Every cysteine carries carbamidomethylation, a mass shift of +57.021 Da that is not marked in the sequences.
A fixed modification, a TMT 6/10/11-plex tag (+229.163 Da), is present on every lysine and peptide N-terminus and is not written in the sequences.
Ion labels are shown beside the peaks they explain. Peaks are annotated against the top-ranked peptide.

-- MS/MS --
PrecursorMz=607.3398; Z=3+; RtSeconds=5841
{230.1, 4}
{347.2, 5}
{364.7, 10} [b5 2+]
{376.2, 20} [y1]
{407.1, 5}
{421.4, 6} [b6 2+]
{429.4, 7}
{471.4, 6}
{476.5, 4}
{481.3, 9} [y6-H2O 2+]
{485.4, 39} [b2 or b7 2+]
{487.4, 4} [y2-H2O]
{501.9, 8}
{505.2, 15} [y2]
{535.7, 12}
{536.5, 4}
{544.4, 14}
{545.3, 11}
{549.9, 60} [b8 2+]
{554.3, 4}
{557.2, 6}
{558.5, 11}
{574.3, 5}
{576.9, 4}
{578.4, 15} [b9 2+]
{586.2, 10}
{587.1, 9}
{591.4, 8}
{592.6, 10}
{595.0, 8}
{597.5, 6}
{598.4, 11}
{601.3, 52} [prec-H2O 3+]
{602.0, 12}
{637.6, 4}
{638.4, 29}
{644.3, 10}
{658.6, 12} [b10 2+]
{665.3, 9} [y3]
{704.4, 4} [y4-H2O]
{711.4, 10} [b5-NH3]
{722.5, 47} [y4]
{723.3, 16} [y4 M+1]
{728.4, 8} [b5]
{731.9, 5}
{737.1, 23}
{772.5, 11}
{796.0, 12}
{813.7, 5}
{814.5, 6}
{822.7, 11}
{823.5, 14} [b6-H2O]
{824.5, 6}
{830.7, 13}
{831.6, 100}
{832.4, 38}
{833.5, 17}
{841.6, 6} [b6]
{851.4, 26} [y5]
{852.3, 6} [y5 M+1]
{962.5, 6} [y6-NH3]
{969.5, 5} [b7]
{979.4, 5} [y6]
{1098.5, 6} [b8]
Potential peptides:
1) RVGSVLQEGCEK [near certain, 99%]
Mods: only the fixed ones
Chemical formula: C71[13C]8H136N20[15N]2O24S
Monoisotopic mass: 1819.0028 Da
Error: -2.8 ppm
Bonds covered: 7 of 11
From protein: Succinate dehydrogenase [ubiquinone] flavoprotein subunit, mitochondrial (Sdha, Q920L2)
Residues: 519-530
Precursor neutral mass: 1818.998 Da
Residues whose order the peaks leave open: R1-V5

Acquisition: The sample was taken from Rattus norvegicus. Proteins were proteolysed with trypsin. Acquisition details: instrument Orbitrap Fusion Lumos, fragmentation CID. Fragment tolerance: 0.5 m/z.